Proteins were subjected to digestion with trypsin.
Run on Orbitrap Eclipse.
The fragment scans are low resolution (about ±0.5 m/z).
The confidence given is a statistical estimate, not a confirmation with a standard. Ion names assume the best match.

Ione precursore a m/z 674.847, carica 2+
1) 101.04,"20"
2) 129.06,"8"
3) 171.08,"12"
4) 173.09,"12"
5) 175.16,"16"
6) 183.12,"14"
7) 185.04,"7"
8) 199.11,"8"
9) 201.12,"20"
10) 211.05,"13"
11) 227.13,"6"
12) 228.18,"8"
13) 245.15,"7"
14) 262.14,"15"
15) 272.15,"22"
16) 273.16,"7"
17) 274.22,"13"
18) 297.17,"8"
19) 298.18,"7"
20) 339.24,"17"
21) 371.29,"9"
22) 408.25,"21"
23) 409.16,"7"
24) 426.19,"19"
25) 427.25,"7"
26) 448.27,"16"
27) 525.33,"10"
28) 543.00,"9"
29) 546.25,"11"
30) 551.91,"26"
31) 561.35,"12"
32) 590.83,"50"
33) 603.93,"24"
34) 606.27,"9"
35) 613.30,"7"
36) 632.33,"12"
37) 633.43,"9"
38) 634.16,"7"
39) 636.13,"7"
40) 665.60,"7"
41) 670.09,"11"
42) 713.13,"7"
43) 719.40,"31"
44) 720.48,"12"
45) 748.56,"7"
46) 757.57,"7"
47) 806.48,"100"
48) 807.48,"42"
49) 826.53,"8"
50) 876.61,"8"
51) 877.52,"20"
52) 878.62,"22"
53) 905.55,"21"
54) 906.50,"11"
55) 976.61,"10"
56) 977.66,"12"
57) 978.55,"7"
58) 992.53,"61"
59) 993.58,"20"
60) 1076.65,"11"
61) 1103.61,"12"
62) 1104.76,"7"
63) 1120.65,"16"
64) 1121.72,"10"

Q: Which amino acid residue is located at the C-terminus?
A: Arginine, i.e. R.

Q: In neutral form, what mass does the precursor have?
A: M = (m/z − 1.00728) × 2 = 1347.679 Da.

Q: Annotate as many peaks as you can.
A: y1 = 175.16 | a2 = 201.12 | b2-H2O = 211.05 | y2-NH3 = 245.15 | y2 = 262.14 | b3-H2O = 339.24 | b4-H2O = 426.19 | y3 = 448.27 | b5-H2O = 525.33 | y4 = 561.35 | b6-NH3 = 613.30 | y5 = 632.33 | y6 = 719.40 | y6 13C = 720.48 | y7 = 806.48 | y7 13C = 807.48 | y8 = 905.55 | y8 13C = 906.50 | y9 = 992.53 | y9 13C = 993.58 | y10-NH3 = 1103.61 | y10-NH3 13C = 1104.76 | y10 = 1120.65 | y10 13C = 1121.72

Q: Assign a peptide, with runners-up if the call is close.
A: EVQSVSSALWSR [confident]

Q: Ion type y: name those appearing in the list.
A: y1, y2, y3, y4, y5, y6, y7, y8, y9 and y10.

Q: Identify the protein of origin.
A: Uncharacterized protein (TGME49_272000, S8GJ76), residues 1020 to 1031.

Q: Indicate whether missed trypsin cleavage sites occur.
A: No site was missed.

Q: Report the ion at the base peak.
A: The identity of the m/z 806.48 peak is y7: the last 7 residues (SSALWSR), charge 1+.